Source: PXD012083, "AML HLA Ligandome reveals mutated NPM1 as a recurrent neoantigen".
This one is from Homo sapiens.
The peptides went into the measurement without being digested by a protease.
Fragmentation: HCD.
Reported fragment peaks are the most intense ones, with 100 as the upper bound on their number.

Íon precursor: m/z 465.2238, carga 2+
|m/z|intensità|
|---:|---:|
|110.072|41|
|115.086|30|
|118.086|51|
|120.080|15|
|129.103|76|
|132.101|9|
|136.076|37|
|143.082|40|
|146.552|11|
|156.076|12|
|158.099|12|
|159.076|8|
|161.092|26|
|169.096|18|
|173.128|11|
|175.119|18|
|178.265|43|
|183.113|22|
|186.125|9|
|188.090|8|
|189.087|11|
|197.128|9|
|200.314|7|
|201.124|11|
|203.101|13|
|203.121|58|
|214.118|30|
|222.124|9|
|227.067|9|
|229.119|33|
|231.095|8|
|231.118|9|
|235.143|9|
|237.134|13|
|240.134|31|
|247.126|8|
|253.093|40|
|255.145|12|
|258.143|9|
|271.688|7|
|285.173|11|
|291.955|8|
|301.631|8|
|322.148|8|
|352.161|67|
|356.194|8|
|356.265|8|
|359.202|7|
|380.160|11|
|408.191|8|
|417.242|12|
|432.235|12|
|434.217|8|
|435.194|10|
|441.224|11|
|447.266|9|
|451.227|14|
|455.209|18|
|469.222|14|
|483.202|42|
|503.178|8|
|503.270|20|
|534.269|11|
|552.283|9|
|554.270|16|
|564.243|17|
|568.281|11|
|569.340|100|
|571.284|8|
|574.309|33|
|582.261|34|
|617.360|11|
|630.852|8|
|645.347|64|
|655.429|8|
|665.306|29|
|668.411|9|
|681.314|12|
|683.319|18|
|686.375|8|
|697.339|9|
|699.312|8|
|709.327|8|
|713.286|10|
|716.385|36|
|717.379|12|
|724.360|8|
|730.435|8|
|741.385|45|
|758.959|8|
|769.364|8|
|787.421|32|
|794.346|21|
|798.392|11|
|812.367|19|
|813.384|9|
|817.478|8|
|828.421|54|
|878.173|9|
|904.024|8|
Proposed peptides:
1. MVDHVTEV, probability 99%
Modified residues: none
Theoretical neutral mass: 928.4324 Da
Intensity explained: 26%
Source protein: Steroid receptor RNA activator 1 (SRA1, Q9HD15)
Precursor neutral mass: 928.433 Da
Residues the ladder does not order: D3-H4
Fragment annotation: 118.086 y1+ +V; 247.126 y2+ +E; 798.392 y7+; 231.118 b2+ +MV; 483.202 b4+ +DH; 582.261 b5+ +V; 683.319 b6+ +T; 812.367 b7+ +E; 229.119 y2-H2O+; 681.314 y6-H2O+; 665.306 b6-H2O+; 794.346 b7-H2O+; 203.121 a2+; 455.209 a4+; 352.161 internal-VDH; 451.227 internal-VDHV; 110.072 imm(H)